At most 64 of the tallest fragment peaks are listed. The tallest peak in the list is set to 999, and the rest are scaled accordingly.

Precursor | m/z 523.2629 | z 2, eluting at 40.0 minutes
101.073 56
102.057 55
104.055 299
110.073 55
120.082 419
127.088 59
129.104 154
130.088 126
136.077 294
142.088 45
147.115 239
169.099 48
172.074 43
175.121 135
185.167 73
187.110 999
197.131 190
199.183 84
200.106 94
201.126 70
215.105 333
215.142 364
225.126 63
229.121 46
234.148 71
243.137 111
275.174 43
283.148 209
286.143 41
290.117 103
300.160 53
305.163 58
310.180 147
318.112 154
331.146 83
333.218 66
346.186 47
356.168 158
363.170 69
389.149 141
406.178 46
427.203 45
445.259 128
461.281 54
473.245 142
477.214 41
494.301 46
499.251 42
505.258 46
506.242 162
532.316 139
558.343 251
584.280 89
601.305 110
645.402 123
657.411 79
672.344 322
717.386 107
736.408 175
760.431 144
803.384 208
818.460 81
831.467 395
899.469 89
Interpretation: ELMAQYYK
ID confidence: confident
Modified residues: none | Intensity explained: 36% | Backbone bonds with an ion: 6 of 7 | Precursor neutral mass: 1044.511 Da | Residues the ladder does not order: E1-L2
Peaks accounted for: imm. Q = 101.073, a1 = 102.057, imm. M = 104.055, y1-H2O = 129.104, y1-NH3 = 130.088, imm. Y = 136.077, y1 = 147.115, a2 = 215.142, b2-H2O = 225.126, b2 = 243.137, y2 = 310.180, internal-MAQ = 331.146, a3 = 346.186, b3-H2O = 356.168, internal-AQY = 363.170, b4-H2O = 427.203, y3 = 473.245, y4-NH3 = 584.280, y4 = 601.305, y5 = 672.344, y6 = 803.384
Probable co-eluting peptide: DVADLAQVSK, 2+, precursor 523.29. Ions: b2 = 215.105, y2 = 234.148, b3 = 286.143, y3 = 333.218, y4 = 461.281, y5 = 532.316, y6 = 645.402, y7 = 760.431, y8 = 831.467

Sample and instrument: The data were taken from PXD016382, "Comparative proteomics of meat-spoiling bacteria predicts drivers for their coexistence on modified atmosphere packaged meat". Conditions of this sample: material: bacterial cells; medium: meat simulation medium; time: exponential growth phase. For digestion, trypsin was used. Fragmentation: HCD; instrument: Q Exactive HF-X.